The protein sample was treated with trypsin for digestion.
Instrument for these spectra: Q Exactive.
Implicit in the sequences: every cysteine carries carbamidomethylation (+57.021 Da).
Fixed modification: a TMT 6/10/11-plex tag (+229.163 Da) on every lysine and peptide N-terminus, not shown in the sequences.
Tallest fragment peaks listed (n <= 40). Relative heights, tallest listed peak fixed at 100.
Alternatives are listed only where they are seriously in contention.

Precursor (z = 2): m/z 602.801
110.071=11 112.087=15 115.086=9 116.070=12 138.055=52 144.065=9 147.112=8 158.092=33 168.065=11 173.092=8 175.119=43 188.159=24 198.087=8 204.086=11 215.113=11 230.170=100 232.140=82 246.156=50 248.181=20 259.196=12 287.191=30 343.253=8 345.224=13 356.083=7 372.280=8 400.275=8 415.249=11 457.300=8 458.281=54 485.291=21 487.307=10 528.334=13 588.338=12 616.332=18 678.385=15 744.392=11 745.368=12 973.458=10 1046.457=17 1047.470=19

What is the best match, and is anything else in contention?
GPTMQNDGR
P(correct): 0.99

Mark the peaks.
tag ion	230.170
y2	232.140
y1	175.119
y1-NH3	158.092
b1	287.191
b3	485.291
b4	616.332
imm(R-NH3)	112.087
a1	259.196
a4	588.338
b5	744.392
y2-NH3	215.113
b7	973.458
a3	457.300

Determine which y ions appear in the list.
y1 and y2.

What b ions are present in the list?
b1, b3, b4, b5 and b7.

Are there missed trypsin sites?
No missed sites.

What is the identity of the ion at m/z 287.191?
The annotation at m/z 287.191 is b1, which stands for the first residue (G), charge 1+.